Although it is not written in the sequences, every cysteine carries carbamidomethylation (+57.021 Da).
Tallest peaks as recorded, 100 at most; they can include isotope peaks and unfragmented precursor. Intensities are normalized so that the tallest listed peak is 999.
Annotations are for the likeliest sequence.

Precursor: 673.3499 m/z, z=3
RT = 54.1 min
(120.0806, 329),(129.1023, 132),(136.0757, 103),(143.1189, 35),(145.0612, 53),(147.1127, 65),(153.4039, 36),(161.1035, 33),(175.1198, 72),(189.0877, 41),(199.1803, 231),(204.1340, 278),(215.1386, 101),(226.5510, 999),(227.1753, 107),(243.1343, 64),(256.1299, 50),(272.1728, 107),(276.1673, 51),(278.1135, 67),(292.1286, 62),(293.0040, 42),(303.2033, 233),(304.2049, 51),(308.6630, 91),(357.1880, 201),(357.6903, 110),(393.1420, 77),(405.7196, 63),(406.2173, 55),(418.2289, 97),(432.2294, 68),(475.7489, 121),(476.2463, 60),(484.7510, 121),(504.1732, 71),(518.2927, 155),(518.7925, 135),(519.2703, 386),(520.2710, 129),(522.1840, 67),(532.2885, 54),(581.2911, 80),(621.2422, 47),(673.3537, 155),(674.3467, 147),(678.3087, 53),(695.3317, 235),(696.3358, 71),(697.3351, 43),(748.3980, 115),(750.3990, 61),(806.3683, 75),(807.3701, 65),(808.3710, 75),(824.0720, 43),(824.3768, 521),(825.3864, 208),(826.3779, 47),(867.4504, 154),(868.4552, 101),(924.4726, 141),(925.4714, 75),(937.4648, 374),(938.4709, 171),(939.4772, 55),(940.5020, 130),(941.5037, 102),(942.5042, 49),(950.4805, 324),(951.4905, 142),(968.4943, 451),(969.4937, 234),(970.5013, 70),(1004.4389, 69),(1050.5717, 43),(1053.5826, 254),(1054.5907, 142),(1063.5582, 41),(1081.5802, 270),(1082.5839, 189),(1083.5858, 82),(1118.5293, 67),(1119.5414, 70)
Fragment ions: 147.11 y1 +K | 204.13 y2 +G | 303.20 y3 +V | 418.23 y4 +D | 581.29 y5 +Y | 695.33 y6 +N | 824.38 y7 +E | 937.46 y8 +I | 750.40 y14²⁺ | 145.06 b2 +SG | 292.13 b3 +F | 519.27 b5 +AR | 308.66 b6²⁺ +P | 357.19 b7²⁺ +P | 405.72 b8²⁺ +P | 867.45 b9 +G | 968.49 b10 +T | 484.75 b10²⁺ | 1081.58 b11 +I | 129.10 y1-H2O | 678.31 y6-NH3 | 806.37 y7-H2O | 950.48 b10-H2O | 475.75 b10-H2O²⁺ | 1063.56 b11-H2O | 532.29 b11-H2O²⁺ | 940.50 a10 | 1053.58 a11 | 673.35 precursor³⁺ | 199.18 internal II-CO | 215.14 internal TI | 227.18 internal II | 243.13 internal IE | 256.13 internal PGT | 278.11 internal NY | 393.14 internal NYD | 522.18 internal ENYD | 120.08 imm F | 136.08 imm Y | 304.20 y3 isotope | 357.69 b7²⁺ isotope | 406.22 b8²⁺ isotope | 476.25 b10-H2O²⁺ isotope | 520.27 b5 isotope | 696.34 y6 isotope | 697.34 y6 2nd isotope | 807.37 y7-H2O isotope | 825.39 y7 isotope | 868.46 b9 isotope | 938.47 y8 isotope | 939.48 y8 2nd isotope | 941.50 a10 isotope | 942.50 a10 2nd isotope | 951.49 b10-H2O isotope | 969.49 b10 isotope | 970.50 b10 2nd isotope | 1054.59 a11 isotope | 1082.58 b11 isotope | 1083.59 b11 2nd isotope
Ranking: {"SGFARPPPGTIIENYDVGK": 0.99}
Modifications: none; Mass error: +0.5 ppm; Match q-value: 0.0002; From protein: Pyridoxamine 5'-phosphate oxidase Alr4036 family FMN-binding domain-containing protein (FOMPIDRAFT_1042770, S8E380); Observed mass: 2017.028 Da

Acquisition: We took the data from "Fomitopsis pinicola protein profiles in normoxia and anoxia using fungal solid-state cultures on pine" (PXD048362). Organism(s): Fomitopsis pinicola. The protease here was trypsin. Mass spectrometer used: Orbitrap Exploris 480.